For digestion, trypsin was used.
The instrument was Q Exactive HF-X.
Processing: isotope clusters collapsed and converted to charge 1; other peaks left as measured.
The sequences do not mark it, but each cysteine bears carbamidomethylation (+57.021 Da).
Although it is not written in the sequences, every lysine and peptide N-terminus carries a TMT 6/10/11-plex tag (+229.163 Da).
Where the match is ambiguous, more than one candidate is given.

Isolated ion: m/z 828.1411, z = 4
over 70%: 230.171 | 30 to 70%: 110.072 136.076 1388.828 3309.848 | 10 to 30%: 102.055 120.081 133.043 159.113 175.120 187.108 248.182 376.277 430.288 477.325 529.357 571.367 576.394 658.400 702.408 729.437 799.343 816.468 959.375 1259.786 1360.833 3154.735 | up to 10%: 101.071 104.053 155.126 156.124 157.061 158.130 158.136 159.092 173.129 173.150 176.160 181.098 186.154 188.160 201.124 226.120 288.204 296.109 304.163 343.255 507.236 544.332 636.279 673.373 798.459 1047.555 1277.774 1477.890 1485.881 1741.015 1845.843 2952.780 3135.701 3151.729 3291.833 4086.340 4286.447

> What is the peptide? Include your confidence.
LLDMLSKEPPWCDGSYCYECTAR, probability 0.99

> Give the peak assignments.
y1 = 175.120; y4 = 507.236; y5 = 636.279; y6 = 799.343; y7 = 959.375; b1 = 343.255; b3 = 571.367; b4 = 702.408; b7 = 1259.786; b8 = 1388.828; b9 = 1485.881; a8 = 1360.833; imm. E = 102.055; imm. M = 104.053; imm. C(cam) = 133.043; imm. Y = 136.076; imm. W = 159.092; tag ion = 230.171

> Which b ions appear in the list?
b1, b3, b4, b7, b8 and b9.

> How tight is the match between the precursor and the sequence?
That is an error of -0.8 ppm, since the calculated m/z is 828.1418.